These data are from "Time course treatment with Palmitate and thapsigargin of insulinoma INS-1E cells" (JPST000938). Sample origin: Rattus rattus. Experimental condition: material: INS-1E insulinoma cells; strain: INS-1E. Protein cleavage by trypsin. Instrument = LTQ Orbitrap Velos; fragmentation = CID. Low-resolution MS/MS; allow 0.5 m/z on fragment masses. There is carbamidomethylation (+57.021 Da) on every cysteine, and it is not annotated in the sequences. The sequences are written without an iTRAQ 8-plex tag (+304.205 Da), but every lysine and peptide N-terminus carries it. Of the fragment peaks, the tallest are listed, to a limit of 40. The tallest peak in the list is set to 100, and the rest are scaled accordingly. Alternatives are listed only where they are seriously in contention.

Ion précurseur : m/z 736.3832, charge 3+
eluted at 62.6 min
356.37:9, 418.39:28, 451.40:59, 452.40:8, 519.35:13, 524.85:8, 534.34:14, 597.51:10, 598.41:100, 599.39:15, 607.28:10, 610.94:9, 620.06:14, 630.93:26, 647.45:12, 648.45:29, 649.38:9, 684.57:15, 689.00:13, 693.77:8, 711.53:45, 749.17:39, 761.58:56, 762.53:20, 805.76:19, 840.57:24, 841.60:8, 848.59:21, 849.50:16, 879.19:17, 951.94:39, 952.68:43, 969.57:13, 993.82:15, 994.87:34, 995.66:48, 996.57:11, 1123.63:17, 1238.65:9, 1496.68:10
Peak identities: 451.40 [y1 +K] | 598.41 [y2 +M(ox)] | 711.53 [y3 +L] | 356.37 [y3^2+] | 840.57 [y4 +E] | 969.57 [y5 +E] | 607.28 [y7^2+ +QD] | 418.39 [b1 +L] | 519.35 [b2 +T] | 648.45 [b3 +E] | 761.58 [b4 +L] | 848.59 [b5 +S] | 995.66 [b6 +M(ox)] | 1123.63 [b7 +Q] | 1238.65 [b8 +D] | 620.06 [b8^2+] | 684.57 [b9^2+ +E] | 1496.68 [b10 +E] | 749.17 [b10^2+] | 805.76 [b11^2+ +L] | 879.19 [b12^2+ +M(ox)] | 610.94 [b8-18^2+] | 452.40 [y1 isotope] | 599.39 [y2 isotope] | 649.38 [b3 isotope] | 762.53 [b4 isotope] | 841.60 [y4 isotope] | 996.57 [b6 isotope]
Match: LTELSM(ox)QDEELM(ox)K, 99%
PTMs: oxidation on M6 and oxidation on M12 | Elemental formula: C79[13C]14H159N21[15N]2O33S2 | Calculated mass: 2206.1322 Da | Precursor mass error: -2.0 ppm | Explained intensity: 74% | Bonds covered: 12 of 12 | Observed mass: 2206.128 Da | Residues whose order the peaks leave open: none